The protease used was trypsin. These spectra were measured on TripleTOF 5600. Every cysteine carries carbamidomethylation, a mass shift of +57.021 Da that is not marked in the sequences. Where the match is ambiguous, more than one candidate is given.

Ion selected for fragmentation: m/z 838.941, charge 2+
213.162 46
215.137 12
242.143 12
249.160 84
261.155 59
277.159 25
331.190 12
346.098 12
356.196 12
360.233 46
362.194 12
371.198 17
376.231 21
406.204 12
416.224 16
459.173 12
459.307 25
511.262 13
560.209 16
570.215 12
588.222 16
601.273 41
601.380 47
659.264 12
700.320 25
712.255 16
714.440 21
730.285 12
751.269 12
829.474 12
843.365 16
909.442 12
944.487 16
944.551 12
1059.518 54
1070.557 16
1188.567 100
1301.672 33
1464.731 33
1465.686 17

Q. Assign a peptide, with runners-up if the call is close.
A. VIYLEDDDIAAVVGGK
Certainty: near certain

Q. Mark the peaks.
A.
ion	m/z
y12	1188.567
y3	261.155
y11	1059.518
b2	213.162
y13	1301.672
y14	1464.731
y8	714.440
y10	944.487
int(DDDI)	459.173
y9	829.474

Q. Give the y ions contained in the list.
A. y3, y8, y9, y10, y11, y12, y13 and y14.